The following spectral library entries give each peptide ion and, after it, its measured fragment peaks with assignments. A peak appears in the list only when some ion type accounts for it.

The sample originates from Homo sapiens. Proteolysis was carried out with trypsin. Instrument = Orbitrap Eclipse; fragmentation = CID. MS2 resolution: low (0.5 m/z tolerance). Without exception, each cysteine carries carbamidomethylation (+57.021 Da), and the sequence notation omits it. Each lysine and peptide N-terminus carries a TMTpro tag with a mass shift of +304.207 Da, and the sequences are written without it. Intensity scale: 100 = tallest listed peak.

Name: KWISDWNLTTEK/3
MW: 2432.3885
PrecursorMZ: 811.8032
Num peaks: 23
451.34 24 y1
462.36 9 b2++
518.97 19 b3++
562.43 9 y2-H2O or b4++
580.43 22 y2
619.92 100 b5++
681.47 45 y3
713.02 19 b6++
770.11 92 b7++
782.52 51 y4
826.58 22 b8++
868.18 18 b9-H2O++
877.25 35 b9++
895.59 22 y5
918.59 13 b10-H2O++
927.37 9 b10++
983.24 14 b11-H2O++
992.29 17 b11++
1009.62 14 y6
1195.69 36 y7
1196.65 8 y7 M+1
1238.85 9 b5
1397.74 12 y9
Probability correct: 0.99

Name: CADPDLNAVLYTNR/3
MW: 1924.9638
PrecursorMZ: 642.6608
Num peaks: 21
289.26 3 y2
390.28 9 y3
488.78 9 b6++
545.83 11 b7++
553.33 31 y4
554.36 1 y4 M+1
572.42 4 b8-H2O++
581.36 100 b8++
629.59 3 y11-H2O++
630.86 36 b9++
651.36 8 b3
666.39 38 y5
667.33 3 y5 M+1
765.46 23 y6
766.47 2 y6 M+1
768.95 8 b11++
836.54 5 y7
863.44 7 b5
950.55 5 y8
976.52 4 b6
1161.62 2 b8
Probability correct: 0.99

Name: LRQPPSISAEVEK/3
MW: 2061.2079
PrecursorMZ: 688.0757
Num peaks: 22
287.84 13 b2++
451.38 88 y1
452.27 13 y1 M+1
492.36 13 b6++
548.85 25 b7++
562.36 18 y2-H2O
580.45 100 y2
583.53 25 b8-H2O++
592.42 63 b8++
619.01 27 b9-H2O++
628.01 45 b9++
671.87 13 y10-H2O++
679.46 57 y3
741.98 90 b11++
806.44 75 b12++
808.60 32 y4
879.57 32 y5
966.47 31 y6
967.57 17 y6 M+1
1183.77 13 b8
1383.80 13 b10
1482.88 12 b11
Probability correct: 0.99